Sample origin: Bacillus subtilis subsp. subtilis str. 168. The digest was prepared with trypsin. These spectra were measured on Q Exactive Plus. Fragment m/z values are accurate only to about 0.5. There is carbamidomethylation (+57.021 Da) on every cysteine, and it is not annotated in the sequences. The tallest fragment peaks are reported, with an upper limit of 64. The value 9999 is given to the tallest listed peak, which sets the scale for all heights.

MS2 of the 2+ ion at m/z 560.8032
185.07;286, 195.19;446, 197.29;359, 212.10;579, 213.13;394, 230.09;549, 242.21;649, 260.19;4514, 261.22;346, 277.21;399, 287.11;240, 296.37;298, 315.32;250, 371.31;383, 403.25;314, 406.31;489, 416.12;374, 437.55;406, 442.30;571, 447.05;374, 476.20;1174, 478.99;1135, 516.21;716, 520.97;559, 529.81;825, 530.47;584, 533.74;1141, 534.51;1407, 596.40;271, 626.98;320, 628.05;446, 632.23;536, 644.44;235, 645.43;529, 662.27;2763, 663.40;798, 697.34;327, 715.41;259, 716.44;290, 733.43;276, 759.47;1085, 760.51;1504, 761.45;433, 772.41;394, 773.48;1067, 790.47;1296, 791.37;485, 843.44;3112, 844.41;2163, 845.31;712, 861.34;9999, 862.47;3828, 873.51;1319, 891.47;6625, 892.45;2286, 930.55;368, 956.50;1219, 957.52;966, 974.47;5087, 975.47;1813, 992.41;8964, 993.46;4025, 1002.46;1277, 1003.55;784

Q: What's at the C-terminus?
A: Lysine, symbol K.

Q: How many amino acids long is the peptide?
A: 9 residues in total.

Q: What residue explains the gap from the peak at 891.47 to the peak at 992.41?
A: The separation is 100.94, consistent with threonine (T) at residue mass 101.05.

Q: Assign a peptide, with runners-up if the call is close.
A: KTTQWSEIK
Estimated probability: 0.99
Could also be: none

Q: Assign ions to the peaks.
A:
- 212.10: b2-H2O
- 230.09: b2
- 242.21: y2-H2O
- 260.19: y2
- 476.20: y4
- 662.27: y5
- 663.40: y5 iso1
- 772.41: y6-H2O
- 790.47: y6
- 791.37: y6 iso1
- 843.44: b7-H2O
- 844.41: b7-H2O iso1
- 861.34: b7
- 862.47: b7 iso1
- 891.47: y7
- 892.45: y7 iso1
- 956.50: b8-H2O
- 974.47: b8
- 992.41: y8
- 993.46: y8 iso1

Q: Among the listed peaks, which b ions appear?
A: b2, b7 and b8.

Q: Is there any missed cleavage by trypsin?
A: Missed sites: 1, after K1.

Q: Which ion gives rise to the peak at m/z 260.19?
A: m/z 260.19 represents y2, namely the last 2 residues (IK), charge 1+.

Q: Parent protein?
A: Ribonuclease J1 (rnjA, Q45493), residues 519 to 527.